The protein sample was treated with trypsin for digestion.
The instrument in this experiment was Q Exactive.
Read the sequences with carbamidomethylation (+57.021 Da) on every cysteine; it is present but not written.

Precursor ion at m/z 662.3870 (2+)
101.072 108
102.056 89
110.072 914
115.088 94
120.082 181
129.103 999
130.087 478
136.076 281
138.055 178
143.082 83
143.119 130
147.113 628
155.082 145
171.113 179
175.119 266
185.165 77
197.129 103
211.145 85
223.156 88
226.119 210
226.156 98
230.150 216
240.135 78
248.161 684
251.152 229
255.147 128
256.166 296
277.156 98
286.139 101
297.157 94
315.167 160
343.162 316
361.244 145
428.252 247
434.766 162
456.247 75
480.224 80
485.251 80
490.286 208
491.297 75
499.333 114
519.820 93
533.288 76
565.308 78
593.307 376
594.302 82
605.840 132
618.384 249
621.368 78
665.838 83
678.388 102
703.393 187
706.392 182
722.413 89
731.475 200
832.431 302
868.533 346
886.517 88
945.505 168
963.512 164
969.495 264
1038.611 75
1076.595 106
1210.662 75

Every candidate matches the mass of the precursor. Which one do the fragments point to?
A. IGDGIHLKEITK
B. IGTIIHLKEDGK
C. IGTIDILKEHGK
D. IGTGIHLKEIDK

Option A, IGDGIHLKEITK. b and y ion matches: 17 for A, 4 for B, 4 for C and 4 for D.

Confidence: 0.99
Ion assignments: 102.056: immonium E, 110.072: immonium H, 129.103: y1-18, 130.087: y1-17, 143.119: a2, 147.113: y1, 171.113: b2, 223.156: internal IH-28, 230.150: y2-18, 248.161: y2, 251.152: internal IH, 286.139: b3, 297.157: b6(2+), 315.167: a4, 343.162: b4, 361.244: y3, 428.252: a5, 434.766: y7(2+), 456.247: b5, 490.286: y4, 519.820: y9(2+), 565.308: a6, 593.307: b6, 605.840: y11(2+), 618.384: y5, 706.392: b7, 731.475: y6, 868.533: y7, 945.505: b9-18
Likely interfering peptide: AALVHEAVVMQR (2+, m/z 662.36): 143.082: b2, 175.119: y1, 256.166: b3, 533.288: y4, 703.393: y6, 832.431: y7, 969.495: y8